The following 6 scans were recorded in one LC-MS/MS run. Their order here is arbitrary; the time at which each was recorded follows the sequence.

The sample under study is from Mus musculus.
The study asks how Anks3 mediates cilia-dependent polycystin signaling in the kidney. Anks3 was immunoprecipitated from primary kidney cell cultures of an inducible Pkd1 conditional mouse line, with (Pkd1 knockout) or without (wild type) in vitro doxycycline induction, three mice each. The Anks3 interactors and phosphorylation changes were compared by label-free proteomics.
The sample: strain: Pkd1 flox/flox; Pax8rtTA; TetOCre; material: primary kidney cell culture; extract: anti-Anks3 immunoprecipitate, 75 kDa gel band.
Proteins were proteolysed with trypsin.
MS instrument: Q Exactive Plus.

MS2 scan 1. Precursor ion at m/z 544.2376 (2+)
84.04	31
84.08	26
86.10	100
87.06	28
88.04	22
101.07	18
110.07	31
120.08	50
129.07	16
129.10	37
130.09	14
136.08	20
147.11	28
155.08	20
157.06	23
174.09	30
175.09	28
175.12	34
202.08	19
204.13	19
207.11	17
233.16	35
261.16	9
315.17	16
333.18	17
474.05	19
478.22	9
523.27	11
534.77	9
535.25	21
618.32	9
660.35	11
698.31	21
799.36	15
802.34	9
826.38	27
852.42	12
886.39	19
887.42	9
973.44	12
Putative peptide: NSSTYW(ox)EGK
Estimated confidence: very likely
Labelled peaks: y1 +K (147.11) | y2 +G (204.13) | y3 +E (333.18) | y4 +W(ox) (535.25) | y5 +Y (698.31) | y6 +T (799.36) | y7 +S (886.39) | y8 +S (973.44) | b2 +NS (202.08) | y1-H2O (129.10) | y1-NH3 (130.09) | y3-H2O (315.17) | a1 (87.06) | a2 (174.09) | Imm-E-H2O (84.04) | Imm-K-NH3 (84.08) | Imm-Y (136.08)
Eluted at 39.2 min

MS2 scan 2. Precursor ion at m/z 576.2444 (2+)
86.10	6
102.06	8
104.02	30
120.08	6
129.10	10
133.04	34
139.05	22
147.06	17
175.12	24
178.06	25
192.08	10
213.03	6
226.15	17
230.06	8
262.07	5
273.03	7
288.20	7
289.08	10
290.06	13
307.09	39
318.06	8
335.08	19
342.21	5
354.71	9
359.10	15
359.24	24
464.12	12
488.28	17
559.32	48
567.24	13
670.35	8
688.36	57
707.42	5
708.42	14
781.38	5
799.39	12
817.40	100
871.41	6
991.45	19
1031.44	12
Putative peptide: C(cam)C(pam)EEAEALR
Estimated confidence: very likely
Labelled peaks: y1 +R (175.12) | y2 +L (288.20) | y3 +A (359.24) | y4 +E (488.28) | y5 +A (559.32) | y6 +E (688.36) | y7 +E (817.40) | y8 +C(pam) (991.45) | b2 +C(cam)C(pam) (335.08) | b3 +E (464.12) | y3-NH3 (342.21) | y6-H2O (670.35) | y7-H2O (799.39) | a1 (133.04) | a2 (307.09) | p-H2O++ (567.24) | Imm-L/I (86.10) | Imm-E (102.06)
Eluted at 39.0 min

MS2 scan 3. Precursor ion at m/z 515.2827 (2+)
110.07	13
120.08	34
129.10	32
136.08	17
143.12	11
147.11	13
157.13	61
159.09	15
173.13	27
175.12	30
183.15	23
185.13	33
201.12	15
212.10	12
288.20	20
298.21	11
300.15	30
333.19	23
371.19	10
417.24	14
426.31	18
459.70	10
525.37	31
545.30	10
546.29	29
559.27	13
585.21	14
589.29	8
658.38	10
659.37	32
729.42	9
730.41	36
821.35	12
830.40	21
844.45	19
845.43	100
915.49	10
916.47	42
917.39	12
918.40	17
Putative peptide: LADALQ(deam)ELR
Estimated confidence: near certain
Labelled peaks: y1 +R (175.12) | y2 +L (288.20) | y3 +E (417.24) | y4 +Q(deam) (546.29) | y5 +L (659.37) | y6 +A (730.41) | y7 +D (845.43) | y8 +A (916.47) | b2 +LA (185.13) | b3 +D (300.15) | b4 +A (371.19) | a2 (157.13)
Eluted at 86.3 min

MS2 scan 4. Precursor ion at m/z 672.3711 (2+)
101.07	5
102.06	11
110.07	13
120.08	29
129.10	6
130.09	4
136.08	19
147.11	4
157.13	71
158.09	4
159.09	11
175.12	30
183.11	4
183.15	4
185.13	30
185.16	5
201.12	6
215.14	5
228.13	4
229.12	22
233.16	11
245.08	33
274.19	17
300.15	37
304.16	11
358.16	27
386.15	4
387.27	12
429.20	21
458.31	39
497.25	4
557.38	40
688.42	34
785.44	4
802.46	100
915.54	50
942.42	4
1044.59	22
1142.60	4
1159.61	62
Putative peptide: ALDELNMVAIVR
Estimated confidence: near certain
Labelled peaks: y1 +R (175.12) | y2 +V (274.19) | y3 +I (387.27) | y4 +A (458.31) | y5 +V (557.38) | y6 +M (688.42) | y7 +N (802.46) | y8 +L (915.54) | y9 +E (1044.59) | y10 +D (1159.61) | b2 +AL (185.13) | b3 +D (300.15) | b4 +E (429.20) | y1-NH3 (158.09) | y7-NH3 (785.44) | a2 (157.13) | int. LD-CO (201.12) | int. LN (228.13) | int. LD (229.12) | int. DE (245.08) | int. LDE (358.16) | Imm-E (102.06)
Eluted at 126.7 min

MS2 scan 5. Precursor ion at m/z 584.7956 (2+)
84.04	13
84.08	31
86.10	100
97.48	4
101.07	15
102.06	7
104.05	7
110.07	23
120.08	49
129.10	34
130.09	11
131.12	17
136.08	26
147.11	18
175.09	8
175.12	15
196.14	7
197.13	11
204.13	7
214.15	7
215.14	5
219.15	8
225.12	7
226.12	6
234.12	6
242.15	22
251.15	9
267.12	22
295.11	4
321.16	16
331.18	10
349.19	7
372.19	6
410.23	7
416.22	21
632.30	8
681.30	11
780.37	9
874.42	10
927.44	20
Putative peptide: IQFVC(cam)SLC(pam)K
Estimated confidence: very likely
Labelled peaks: y1 +K (147.11) | y2 +C(pam) (321.16) | y5 +C(cam)SL (681.30) | y6 +V (780.37) | y7 +F (927.44) | b2 +IQ (242.15) | y1-H2O (129.10) | y1-NH3 (130.09) | b2-NH3 (225.12) | b3-NH3 (372.19) | a2 (214.15) | Imm-Q-NH3 (84.04) | Imm-K-NH3 (84.08) | Imm-L/I (86.10) | Imm-Q (101.07) | Imm-F (120.08)
Eluted at 85.7 min

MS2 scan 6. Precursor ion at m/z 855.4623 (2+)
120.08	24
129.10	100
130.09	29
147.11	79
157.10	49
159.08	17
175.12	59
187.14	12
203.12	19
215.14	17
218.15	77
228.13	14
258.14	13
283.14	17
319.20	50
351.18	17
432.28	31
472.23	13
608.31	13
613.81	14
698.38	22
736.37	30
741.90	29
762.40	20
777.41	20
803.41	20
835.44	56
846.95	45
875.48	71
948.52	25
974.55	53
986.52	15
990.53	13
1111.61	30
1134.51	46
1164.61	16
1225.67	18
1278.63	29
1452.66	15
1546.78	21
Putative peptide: GVASGLNHVLTNDLTAK
Estimated confidence: near certain
Labelled peaks: y1 +K (147.11) | y2 +A (218.15) | y3 +T (319.20) | y4 +L (432.28) | y7 +TND (762.40) | y8 +L (875.48) | y9 +V (974.55) | y10 +H (1111.61) | y11 +N (1225.67) | y13++ +GL (698.38) | y14++ +S (741.90) | y15++ +A (777.41) | b2 +GV (157.10) | b3 +A (228.13) | b8 (736.37) | b9 +V (835.44) | b10 +L (948.52) | b13 +TND (1278.63) | y1-NH3 (130.09) | b16-NH3 (1546.78) | a2 (129.10) | p-NH3++ (846.95) | int. AS (159.08) | int. LT-CO (187.14) | int. LT (215.14) | int. VAS (258.14) | int. NHV (351.18)
Eluted at 98.1 min